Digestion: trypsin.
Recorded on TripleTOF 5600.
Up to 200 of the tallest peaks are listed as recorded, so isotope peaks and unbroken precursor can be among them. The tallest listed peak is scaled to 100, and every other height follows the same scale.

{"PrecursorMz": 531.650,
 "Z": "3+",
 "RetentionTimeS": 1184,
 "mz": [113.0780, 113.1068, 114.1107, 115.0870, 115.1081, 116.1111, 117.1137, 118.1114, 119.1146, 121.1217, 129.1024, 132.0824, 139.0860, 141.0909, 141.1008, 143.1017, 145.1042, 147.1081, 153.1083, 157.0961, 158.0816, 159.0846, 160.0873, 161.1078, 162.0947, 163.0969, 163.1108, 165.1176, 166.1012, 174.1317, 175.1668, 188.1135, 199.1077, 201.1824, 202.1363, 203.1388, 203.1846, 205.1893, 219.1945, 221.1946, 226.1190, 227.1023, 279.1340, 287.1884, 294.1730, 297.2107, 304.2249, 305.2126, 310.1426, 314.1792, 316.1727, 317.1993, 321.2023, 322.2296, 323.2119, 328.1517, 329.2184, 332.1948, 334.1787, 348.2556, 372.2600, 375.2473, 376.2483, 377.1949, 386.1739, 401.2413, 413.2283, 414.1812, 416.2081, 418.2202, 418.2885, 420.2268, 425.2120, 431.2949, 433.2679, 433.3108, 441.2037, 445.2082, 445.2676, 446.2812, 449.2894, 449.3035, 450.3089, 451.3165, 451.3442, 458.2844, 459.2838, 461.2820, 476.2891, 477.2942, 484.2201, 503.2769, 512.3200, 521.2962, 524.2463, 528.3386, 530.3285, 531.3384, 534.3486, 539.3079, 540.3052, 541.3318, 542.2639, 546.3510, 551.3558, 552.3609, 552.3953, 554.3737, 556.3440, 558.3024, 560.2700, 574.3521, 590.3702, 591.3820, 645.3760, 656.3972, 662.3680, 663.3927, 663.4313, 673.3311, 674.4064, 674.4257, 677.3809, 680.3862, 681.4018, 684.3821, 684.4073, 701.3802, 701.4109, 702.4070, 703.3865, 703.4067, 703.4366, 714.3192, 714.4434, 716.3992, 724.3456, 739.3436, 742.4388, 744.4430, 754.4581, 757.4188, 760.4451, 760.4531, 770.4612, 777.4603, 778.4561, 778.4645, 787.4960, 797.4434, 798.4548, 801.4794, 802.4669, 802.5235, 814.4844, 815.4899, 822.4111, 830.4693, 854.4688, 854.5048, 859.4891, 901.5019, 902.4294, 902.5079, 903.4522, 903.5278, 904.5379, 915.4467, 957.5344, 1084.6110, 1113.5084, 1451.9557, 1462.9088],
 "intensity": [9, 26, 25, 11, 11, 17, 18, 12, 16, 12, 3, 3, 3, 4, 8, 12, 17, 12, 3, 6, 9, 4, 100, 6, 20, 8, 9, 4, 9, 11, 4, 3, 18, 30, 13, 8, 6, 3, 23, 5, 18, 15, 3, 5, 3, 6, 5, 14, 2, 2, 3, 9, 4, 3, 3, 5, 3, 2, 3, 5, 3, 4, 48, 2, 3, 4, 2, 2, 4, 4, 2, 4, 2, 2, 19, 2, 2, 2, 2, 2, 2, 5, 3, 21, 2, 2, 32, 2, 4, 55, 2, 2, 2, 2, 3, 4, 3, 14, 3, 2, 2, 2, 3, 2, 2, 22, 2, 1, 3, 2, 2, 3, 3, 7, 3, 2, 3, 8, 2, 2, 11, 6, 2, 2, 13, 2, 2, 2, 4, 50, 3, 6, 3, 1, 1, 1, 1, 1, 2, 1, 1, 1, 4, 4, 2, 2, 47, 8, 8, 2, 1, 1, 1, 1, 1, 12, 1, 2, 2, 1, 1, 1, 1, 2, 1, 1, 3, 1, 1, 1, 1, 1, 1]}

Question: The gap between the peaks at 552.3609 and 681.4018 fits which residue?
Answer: A difference of 129.0409 is observed; it matches glutamate (E), residue mass 129.0426.

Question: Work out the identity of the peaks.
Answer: 451.32 = y1, 552.36 = y2, 681.40 = y3, 778.46 = y4, 446.28 = y5^2, 376.25 = b1, 477.29 = b2, 574.35 = b3, 702.41 = b4, 815.49 = b5, 534.35 = y2-H2O, 663.39 = y3-H2O, 332.19 = y3-H2O^2, 760.45 = y4-H2O, 459.28 = b2-H2O, 556.34 = b3-H2O, 684.41 = b4-H2O, 348.26 = a1, 449.30 = a2, 546.35 = a3, 674.41 = a4, 787.50 = a5, 328.15 = internal PET, 305.21 = tag ion, 113.11 = reporter ion, 114.11 = reporter ion, 115.11 = reporter ion, 116.11 = reporter ion, 117.11 = reporter ion, 118.11 = reporter ion, 119.11 = reporter ion, 121.12 = reporter ion, 450.31 = a2+i, 703.41 = b4+i

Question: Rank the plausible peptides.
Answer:
#1 (itraq8)-ATPQIPETK(itraq8) (prob. 99%)